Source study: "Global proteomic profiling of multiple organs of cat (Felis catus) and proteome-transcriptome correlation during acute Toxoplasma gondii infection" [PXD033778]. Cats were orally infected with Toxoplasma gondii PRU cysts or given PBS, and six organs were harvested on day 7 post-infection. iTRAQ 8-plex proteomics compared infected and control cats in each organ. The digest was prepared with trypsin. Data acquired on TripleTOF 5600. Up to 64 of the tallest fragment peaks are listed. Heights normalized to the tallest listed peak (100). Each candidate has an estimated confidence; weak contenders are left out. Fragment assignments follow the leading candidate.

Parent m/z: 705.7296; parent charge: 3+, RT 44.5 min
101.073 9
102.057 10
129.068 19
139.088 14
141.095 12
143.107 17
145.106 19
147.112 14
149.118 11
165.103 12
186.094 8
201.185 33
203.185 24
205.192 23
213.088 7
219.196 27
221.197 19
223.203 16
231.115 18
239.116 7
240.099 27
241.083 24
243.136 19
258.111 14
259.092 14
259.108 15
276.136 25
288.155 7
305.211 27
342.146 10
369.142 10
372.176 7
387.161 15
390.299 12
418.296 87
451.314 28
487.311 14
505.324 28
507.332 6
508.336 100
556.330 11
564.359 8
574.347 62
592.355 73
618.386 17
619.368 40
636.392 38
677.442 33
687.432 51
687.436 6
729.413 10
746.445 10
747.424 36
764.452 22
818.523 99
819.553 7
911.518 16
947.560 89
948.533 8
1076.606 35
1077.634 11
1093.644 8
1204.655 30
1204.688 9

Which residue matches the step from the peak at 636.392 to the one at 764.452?
Gap 128.060: glutamine (Q), residue mass 128.059.

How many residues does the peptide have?
The peptide is 13 residues long.

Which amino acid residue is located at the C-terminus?
That is lysine (K).

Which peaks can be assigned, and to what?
{"451.314": "y1 +K[iTRAQ8plex]", "508.336": "y2 +G", "636.392": "y3 +Q", "764.452": "y4 +Q", "911.518": "y5 +F", "418.296": "b1 +[iTRAQ8plex]-I", "505.324": "b2 +S", "592.355": "b3 +S", "818.523": "b5 +LL", "947.560": "b6 +E", "1076.606": "b7 +E", "1204.655": "b8 +Q", "618.386": "y3-H2O", "619.368": "y3-NH3", "746.445": "y4-H2O", "747.424": "y4-NH3", "487.311": "b2-H2O", "574.347": "b3-H2O", "687.436": "b4-H2O", "390.299": "a1", "564.359": "a3", "259.092": "internal-EE", "288.155": "internal-SSL", "372.176": "internal-LEE", "305.211": "whole tag"}

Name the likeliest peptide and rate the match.
[iTRAQ8plex]-ISSLLEEQFQQGK[iTRAQ8plex] [99%]

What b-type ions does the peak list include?
b1, b2, b3, b5, b6, b7 and b8.

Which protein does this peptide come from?
40S ribosomal protein S8 (RPS8, A0ABI7ZRW0), residues 158 to 170.

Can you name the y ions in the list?
y1, y2, y3, y4 and y5.